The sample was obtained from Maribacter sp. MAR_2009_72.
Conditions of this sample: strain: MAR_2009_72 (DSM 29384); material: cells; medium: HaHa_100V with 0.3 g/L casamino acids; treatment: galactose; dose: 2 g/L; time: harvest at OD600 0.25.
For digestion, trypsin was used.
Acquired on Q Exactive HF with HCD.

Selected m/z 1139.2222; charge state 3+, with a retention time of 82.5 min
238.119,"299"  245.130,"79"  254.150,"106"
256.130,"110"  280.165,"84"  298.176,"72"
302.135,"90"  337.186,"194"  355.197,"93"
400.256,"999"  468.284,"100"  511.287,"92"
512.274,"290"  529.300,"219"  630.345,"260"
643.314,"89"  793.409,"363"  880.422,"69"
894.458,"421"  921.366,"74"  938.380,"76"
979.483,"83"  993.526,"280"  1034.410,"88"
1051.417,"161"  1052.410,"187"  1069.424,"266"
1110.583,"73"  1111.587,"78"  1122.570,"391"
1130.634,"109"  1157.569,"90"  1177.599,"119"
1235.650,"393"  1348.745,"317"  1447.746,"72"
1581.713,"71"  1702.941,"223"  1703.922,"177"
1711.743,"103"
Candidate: IMFNTEDSMPLSVDM(+15.99)PASVVLEVTYTEPGVK
Certainty: probable
Molecular formula: C150H239N33O51S3; Calculated monoisotopic mass: 3414.6285 Da; Intensity explained: 71%; Bond coverage: 10 of 30; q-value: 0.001; Observed mass: 3414.645 Da; Stretches of unproven order: I1-M2, F3-M9, P10-V20, P28-K31
Matched peaks:
400.256 → y4
529.300 → y5
630.345 → y6
793.409 → y7
894.458 → y8
993.526 → y9
1122.570 → y10
1235.650 → y11
245.130 → b2
1069.424 → b9
511.287 → y5-H2O
512.274 → y5-NH3
921.366 → b8-NH3
1051.417 → b9-H2O
1052.410 → b9-NH3
238.119 → internal-PAS-H2O
254.150 → internal-PGV
256.130 → internal-PAS
280.165 → internal-PLS-H2O
298.176 → internal-PLS
302.135 → internal-SVD
355.197 → internal-PASV